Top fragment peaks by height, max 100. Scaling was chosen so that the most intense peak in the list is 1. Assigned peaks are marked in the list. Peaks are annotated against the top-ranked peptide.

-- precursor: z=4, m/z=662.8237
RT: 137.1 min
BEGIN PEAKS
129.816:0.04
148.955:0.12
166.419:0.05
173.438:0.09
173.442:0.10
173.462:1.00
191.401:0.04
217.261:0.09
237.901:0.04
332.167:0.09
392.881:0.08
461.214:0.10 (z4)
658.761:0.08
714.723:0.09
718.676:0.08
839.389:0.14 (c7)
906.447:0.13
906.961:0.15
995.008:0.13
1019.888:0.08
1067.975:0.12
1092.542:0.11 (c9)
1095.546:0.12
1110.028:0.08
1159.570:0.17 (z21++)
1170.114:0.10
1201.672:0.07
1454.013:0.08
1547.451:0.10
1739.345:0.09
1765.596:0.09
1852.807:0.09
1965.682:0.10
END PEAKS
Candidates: {"WQTAGMFRPFVEVTMVGPHQSDK": "uncertain"}
Measured neutral mass: 2647.266 Da

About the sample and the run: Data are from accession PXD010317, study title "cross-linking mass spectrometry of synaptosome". Species: Mus musculus. Sample conditions: run type: fraction series; strain: C57BL/6; material: hippocampus; extract: synaptosome fraction; treatment: DSSO cross-linking; fraction: SCX fraction 18. The sample was digested using trypsin. Measured on LTQ Orbitrap Elite (ETD).